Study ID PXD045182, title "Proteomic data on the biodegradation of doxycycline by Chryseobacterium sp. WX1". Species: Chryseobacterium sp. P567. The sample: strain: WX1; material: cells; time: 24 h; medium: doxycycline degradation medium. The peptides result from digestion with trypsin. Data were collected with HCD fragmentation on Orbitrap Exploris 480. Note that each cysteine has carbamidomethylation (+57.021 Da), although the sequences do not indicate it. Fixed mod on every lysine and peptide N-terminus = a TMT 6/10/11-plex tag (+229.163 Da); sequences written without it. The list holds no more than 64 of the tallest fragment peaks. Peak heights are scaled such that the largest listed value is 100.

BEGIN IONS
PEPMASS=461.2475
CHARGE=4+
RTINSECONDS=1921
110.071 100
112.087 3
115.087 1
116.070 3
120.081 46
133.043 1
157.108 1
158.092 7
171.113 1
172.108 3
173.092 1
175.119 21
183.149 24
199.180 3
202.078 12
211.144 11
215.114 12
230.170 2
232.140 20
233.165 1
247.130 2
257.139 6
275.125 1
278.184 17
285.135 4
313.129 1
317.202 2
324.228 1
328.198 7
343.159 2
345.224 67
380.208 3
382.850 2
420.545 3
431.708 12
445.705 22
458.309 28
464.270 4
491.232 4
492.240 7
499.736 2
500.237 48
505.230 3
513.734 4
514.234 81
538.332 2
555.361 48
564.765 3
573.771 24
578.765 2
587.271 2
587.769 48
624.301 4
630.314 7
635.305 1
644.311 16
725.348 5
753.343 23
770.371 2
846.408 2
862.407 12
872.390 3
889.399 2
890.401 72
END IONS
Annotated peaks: 110.071 is imm. H | 112.087 is imm. R-17 | 120.081 is imm. F | 133.043 is imm. C(cam) | 157.108 is y1-18 | 158.092 is y1-17 | 171.113 is int IG | 175.119 is y1 | 183.149 is int LP-28 | 211.144 is int LP | 215.114 is y2-17 | 230.170 is tag ion | 232.140 is y2 | 247.130 is int HH-28 | 257.139 is int HF-28 | 275.125 is int HH | 278.184 is y5^2+ | 285.135 is int HF | 317.202 is b1 | 324.228 is int LPI | 328.198 is y3-17 | 343.159 is b6^3+ | 345.224 is y3 | 445.705 is b5^2+ | 458.309 is y4 | 464.270 is b2 | 505.230 is b6-18^2+ | 514.234 is b6^2+ | 538.332 is y5-17 | 555.361 is y5 | 578.765 is b7-18^2+ | 587.769 is b7^2+ | 624.301 is b3 | 635.305 is b8-18^2+ | 644.311 is b8^2+ | 725.348 is a4 | 753.343 is b4 | 862.407 is a5 | 872.390 is b5-18 | 890.401 is b5
Sequences that fit:
  SFCEHHFLPIIGR (99%)
Modifications: only the fixed ones | Monoisotopic mass: 1840.9609 Da | Matched intensity: 83% | Cleavages seen: 12 of 12 | Termini: one end was not made by the enzyme